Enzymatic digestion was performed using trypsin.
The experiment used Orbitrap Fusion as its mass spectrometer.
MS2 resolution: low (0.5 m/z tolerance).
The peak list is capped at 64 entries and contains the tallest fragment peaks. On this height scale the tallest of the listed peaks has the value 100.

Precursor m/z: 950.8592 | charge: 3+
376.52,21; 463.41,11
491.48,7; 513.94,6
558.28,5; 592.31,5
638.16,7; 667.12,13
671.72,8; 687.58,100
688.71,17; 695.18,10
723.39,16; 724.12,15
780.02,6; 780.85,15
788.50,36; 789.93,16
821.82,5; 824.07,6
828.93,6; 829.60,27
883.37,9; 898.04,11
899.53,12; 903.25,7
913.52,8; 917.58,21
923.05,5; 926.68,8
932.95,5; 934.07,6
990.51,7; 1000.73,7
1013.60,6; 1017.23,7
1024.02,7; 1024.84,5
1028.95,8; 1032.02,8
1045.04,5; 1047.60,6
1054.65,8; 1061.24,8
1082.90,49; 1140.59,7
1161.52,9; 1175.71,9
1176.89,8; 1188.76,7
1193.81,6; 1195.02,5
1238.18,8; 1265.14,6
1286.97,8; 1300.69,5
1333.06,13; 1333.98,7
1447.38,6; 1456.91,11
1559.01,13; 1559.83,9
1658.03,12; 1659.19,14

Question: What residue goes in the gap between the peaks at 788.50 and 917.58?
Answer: The residue matching the gap of 129.08 is glutamate (E), residue mass 129.04.

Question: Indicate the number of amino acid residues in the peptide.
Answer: Residues: 22.

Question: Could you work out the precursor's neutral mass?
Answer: 2849.556 Da, found by subtracting 1.00728 from the m/z and multiplying the difference by 3.

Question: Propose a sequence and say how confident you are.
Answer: (tmt)-FSGILDQGEGVLIVFEETPVDK(tmt) (0.99)

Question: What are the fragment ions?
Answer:
y1: 376.52
y2: 491.48
b11++: 667.12
y4: 687.58
y4 M+1: 688.71
b12++: 723.39
b13++: 780.02
y5: 788.50
y6-H2O: 899.53
y6: 917.58
b7: 990.51
b17++: 1032.02
b8: 1047.60
b18++: 1082.90
y8-H2O: 1175.71
y8-H2O M+1: 1176.89
y8: 1193.81
b11: 1333.06
b11 M+1: 1333.98
b13: 1559.01
b13 M+1: 1559.83
b14: 1658.03
b14 M+1: 1659.19

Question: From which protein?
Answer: 26S proteasome non-ATPase regulatory subunit 11 (Rpn6, Q7KLV9), residues 374 to 395.

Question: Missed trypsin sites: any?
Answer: No site was missed.